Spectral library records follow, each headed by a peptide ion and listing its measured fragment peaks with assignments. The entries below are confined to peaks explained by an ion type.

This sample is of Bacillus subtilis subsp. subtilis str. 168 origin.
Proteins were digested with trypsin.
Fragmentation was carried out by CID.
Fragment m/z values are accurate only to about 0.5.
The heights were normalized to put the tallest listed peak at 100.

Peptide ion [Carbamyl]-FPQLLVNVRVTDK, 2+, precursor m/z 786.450
600.35 5 y5-H2O
618.41 4 y5
642.36 4 b5
691.53 100 y12²⁺
741.39 7 b6
742.50 4 b6 isotope
777.28 14 p-H2O²⁺
831.42 14 y7
930.57 16 y8
931.50 6 y8 isotope
1043.74 10 y9
1156.63 5 y10
1425.98 4 b12
Confidence: fairly high, 85%

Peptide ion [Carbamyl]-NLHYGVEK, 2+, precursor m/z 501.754
366.79 48 y6²⁺
380.19 18 a3
408.35 31 b3
423.36 62 y7²⁺
432.21 34 y4
492.64 92 p-H2O²⁺
571.35 18 b4
595.38 100 y5
596.44 19 y5 isotope
628.39 8 b5
727.51 17 b6
728.40 7 b6 isotope
732.43 93 y6
733.54 19 y6 isotope
845.53 21 y7
856.53 36 b7
857.54 16 b7 isotope
Confidence: fairly high, 85%